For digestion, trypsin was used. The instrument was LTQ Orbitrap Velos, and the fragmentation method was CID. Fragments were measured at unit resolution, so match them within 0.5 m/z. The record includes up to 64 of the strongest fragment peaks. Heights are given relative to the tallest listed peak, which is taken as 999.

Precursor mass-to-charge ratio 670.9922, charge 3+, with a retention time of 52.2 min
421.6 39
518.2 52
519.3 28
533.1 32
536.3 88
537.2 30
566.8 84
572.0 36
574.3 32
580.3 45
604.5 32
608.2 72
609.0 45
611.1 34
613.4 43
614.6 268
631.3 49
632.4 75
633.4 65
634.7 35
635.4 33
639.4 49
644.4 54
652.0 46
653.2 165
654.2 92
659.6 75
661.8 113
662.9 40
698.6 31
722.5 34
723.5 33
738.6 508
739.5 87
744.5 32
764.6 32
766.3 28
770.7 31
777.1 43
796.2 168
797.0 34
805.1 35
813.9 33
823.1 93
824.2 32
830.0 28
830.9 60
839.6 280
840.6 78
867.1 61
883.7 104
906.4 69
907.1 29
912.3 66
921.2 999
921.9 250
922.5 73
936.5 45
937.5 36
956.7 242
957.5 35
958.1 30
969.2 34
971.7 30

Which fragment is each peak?
566.8	y(9)++
738.6	y(12)++ +PFV
796.2	y(13)++ +D
839.6	y(14)++ +S
921.2	y(15)++ +Y
614.6	y(15)+++
956.7	y(16)++ +A
536.3	b(5)
537.2	b(5) isotope

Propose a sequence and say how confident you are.
VAYSDPFVPSFEHM[+15.9949]QLK
Reliability: secure

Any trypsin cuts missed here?
None present.